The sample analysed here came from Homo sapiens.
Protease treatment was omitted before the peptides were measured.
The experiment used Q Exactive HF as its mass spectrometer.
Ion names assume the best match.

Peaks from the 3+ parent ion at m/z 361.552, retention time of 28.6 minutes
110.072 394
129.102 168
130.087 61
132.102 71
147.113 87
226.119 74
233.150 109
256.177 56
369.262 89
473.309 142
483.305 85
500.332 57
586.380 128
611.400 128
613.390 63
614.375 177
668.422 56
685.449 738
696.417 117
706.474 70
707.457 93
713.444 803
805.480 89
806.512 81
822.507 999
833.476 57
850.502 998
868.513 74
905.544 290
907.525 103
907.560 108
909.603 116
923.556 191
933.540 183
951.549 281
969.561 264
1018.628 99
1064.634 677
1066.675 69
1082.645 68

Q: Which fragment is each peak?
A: a(7) (822.507), b(7) (850.502), b(6) (713.444), a(6) (685.449), imm(H) (110.072), b(8) (951.549), a(8) (923.556), b(8)-18 (933.540), b(5) (614.375), a(5) (586.380), b(6)-17 (696.417), y(2) (233.150), y(1) (132.102), p (1082.645), b(7)-17 (833.476)

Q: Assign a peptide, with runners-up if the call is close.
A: RSRTIVHTL, probability 0.98
Probable co-eluting peptide: RVLNKLGGVK (3+, m/z 361.90): y(1) (147.113), b(2) (256.177), b(3) (369.262), y(5) (473.309), b(4) (483.305), b(5) (611.400)